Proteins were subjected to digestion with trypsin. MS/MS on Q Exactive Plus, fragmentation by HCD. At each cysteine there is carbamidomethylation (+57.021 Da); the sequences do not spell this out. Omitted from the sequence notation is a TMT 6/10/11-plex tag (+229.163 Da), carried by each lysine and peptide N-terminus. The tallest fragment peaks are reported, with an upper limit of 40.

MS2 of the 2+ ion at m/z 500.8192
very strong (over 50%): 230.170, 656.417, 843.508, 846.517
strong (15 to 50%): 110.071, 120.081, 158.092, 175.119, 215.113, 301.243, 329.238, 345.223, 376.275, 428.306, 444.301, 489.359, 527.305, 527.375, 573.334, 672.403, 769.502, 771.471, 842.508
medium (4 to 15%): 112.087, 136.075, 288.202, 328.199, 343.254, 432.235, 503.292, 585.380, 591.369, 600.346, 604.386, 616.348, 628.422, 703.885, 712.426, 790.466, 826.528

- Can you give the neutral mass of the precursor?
  The value is 999.624 Da, the product of (m/z − 1.00728) and 2.

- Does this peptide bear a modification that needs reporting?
  No reportable modification.

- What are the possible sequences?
  VVVELGR
Confidence: high

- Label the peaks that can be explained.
  175.12 y1, 345.22 y3, 573.33 y5, 672.40 y6, 329.24 b1, 428.31 b2, 527.38 b3, 656.42 b4, 769.50 b5, 826.53 b6, 158.09 y1-NH3, 215.11 y2-NH3, 328.20 y3-NH3, 301.24 a1, 628.42 a4, 112.09 Imm-R-NH3, 230.17 tag ion

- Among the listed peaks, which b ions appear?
  b1, b2, b3, b4, b5 and b6.

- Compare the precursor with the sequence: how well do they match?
  With a calculated m/z of 500.8213, the error comes to -4.1 ppm.

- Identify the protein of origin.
  ATP synthase-like protein (CTHT_0058350, G0SCT4, Chaetomium thermophilum), residues 108 to 114.

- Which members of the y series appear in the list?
  y1, y3, y5 and y6.